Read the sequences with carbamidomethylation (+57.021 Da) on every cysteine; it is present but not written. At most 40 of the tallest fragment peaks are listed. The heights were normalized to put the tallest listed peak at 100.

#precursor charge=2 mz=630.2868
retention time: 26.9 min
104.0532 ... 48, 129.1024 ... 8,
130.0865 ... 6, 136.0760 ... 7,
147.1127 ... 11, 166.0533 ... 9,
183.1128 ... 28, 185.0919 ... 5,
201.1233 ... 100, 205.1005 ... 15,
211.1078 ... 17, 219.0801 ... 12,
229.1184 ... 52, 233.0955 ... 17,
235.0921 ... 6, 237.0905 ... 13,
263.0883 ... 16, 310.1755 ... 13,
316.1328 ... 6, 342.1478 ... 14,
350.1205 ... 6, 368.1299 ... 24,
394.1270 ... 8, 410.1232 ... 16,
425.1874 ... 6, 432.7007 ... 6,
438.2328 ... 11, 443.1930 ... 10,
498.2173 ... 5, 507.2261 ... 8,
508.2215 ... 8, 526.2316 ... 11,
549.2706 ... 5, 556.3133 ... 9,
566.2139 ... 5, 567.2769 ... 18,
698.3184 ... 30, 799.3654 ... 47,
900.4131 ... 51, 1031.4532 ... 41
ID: EVMTTMEQYK
Estimated confidence: 99%
Next best: none close
Formula: C53H86N12O19S2 | Theoretical neutral mass: 1258.5574 Da | Precursor error: +1.3 ppm | Share of listed intensity explained: 73% | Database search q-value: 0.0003 | Protein: Uncharacterized protein (PSYICH_LOCUS2983, A0A9P0CMK9) | Protein positions: 163-172 | Taxon: Psylliodes chrysocephalus | Residues whose order the peaks leave open: E1-V2
Peak annotations:
104.0532 ... 48 = immonium M, 129.1024 ... 8 = y1-H2O,
130.0865 ... 6 = y1-NH3, 136.0760 ... 7 = immonium Y,
147.1127 ... 11 = y1, 166.0533 ... 9 = unknown,
183.1128 ... 28 = unknown, 185.0919 ... 5 = unknown,
201.1233 ... 100 = a2, 205.1005 ... 15 = internal-MT-CO,
211.1078 ... 17 = b2-H2O, 219.0801 ... 12 = unknown,
229.1184 ... 52 = b2, 233.0955 ... 17 = internal-MT,
235.0921 ... 6 = unknown, 237.0905 ... 13 = unknown,
263.0883 ... 16 = unknown, 310.1755 ... 13 = y2,
316.1328 ... 6 = unknown, 342.1478 ... 14 = b3-H2O,
350.1205 ... 6 = unknown, 368.1299 ... 24 = unknown,
394.1270 ... 8 = unknown, 410.1232 ... 16 = unknown,
425.1874 ... 6 = unknown, 432.7007 ... 6 = unknown,
438.2328 ... 11 = y3, 443.1930 ... 10 = b4-H2O,
498.2173 ... 5 = unknown, 507.2261 ... 8 = y8-H2O²⁺,
508.2215 ... 8 = unknown, 526.2316 ... 11 = unknown,
549.2706 ... 5 = y4-H2O, 556.3133 ... 9 = unknown,
566.2139 ... 5 = unknown, 567.2769 ... 18 = y4,
698.3184 ... 30 = y5, 799.3654 ... 47 = y6,
900.4131 ... 51 = y7, 1031.4532 ... 41 = y8

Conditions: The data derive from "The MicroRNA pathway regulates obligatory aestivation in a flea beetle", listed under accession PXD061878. The sample comes from Psylliodes chrysocephalus. The sample: material: whole body, adult females (pool of 4). Cleavage enzyme: trypsin. Mass spectrometer Q Exactive, fragmentation HCD.